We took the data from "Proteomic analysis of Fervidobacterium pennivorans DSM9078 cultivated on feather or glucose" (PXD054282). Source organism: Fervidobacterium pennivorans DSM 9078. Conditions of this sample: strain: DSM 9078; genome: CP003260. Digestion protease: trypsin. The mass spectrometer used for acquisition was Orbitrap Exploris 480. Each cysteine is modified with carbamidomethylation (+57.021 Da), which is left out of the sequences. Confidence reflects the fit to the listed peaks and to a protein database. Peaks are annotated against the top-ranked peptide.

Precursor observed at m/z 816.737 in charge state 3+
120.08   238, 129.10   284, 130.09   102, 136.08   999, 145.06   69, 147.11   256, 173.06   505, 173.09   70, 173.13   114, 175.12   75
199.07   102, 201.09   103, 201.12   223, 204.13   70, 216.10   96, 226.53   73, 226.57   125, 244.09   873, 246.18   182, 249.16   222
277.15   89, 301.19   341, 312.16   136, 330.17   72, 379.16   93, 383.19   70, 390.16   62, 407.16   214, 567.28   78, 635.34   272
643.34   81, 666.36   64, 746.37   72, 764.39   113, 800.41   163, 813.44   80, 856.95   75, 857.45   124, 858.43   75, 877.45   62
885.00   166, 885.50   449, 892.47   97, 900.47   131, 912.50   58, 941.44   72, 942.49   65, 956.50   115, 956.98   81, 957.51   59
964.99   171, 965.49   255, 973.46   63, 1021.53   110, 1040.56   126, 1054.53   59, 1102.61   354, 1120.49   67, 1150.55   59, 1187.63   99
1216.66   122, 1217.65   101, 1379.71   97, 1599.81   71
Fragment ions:
ion	m/z
y1	147.11
y2	246.18
y5	635.34
y6	764.39
y7	892.47
y9	1102.61
y10	1216.66
y11	1379.71
y13	1599.81
y13++	800.41
y14++	856.95
y15++	900.47
y16++	964.99
y17++	1021.53
b2	173.06
b3	244.09
b4	407.16
y1-H2O	129.10
y1-NH3	130.09
y6-H2O	746.37
a2	145.06
a3	216.10
a4	379.16
internal-SL-CO	173.13
internal-SL	201.12
internal-YI-CO	249.16
internal-YI	277.15
internal-IES-H2O	312.16
internal-IES	330.17
internal-EPY	390.16
immonium Y	136.08
y14++ 13C	857.45
y16++ 13C	965.49
Match: DGAYIESLGYYNPLKEPYEVK, very strong, 99%
Elemental formula: C114H166N24O36
Explained intensity: 67%
Bond coverage: 15 of 20
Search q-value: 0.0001
Protein's organism: Fervidobacterium pennivorans
Neutral mass: 2447.189 Da